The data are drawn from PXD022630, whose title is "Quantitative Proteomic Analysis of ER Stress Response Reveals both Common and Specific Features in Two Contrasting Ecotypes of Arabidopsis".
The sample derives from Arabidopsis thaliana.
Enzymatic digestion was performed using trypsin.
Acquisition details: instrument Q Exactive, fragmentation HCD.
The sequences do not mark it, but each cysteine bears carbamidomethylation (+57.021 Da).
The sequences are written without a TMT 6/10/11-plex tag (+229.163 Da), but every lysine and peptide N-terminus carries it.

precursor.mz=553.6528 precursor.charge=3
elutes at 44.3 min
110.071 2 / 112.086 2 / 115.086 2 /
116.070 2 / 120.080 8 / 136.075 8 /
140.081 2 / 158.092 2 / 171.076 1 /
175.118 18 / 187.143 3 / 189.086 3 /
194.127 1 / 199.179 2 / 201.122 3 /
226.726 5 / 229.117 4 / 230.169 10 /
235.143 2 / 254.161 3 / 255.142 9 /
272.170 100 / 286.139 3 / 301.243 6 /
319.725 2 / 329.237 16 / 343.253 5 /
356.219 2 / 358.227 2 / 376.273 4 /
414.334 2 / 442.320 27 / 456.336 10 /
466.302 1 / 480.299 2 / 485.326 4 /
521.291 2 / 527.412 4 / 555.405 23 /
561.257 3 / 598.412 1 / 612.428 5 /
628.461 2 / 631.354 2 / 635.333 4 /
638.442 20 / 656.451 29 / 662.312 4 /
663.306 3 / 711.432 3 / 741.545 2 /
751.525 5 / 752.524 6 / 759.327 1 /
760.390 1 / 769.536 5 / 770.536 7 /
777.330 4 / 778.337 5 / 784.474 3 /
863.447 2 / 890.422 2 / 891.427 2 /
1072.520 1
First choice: VLLTILDTSSDPR
Posterior probability: 0.99
Mods: only the fixed ones | Cleavages seen: 10 of 12 | Observed mass: 1657.937 Da | Stretches of unproven order: S9-D11
Identified fragments:
  112.086 immonium R-NH3
  158.092 y1-NH3
  171.076 int TS-H2O
  175.118 y1
  189.086 int TS
  201.122 int LD-CO
  229.117 int LD
  230.169 whole tag
  254.161 y2-H2O
  255.142 y2-NH3
  272.170 y2
  301.243 a1
  329.237 b1
  442.320 b2
  527.412 a3
  555.405 b3
  561.257 y5
  628.461 a4
  638.442 b4-H2O
  656.451 b4
  662.312 y6
  663.306 y6 M+1
  741.545 a5
  751.525 b5-H2O
  759.327 y7-H2O
  769.536 b5
  777.330 y7
  890.422 y8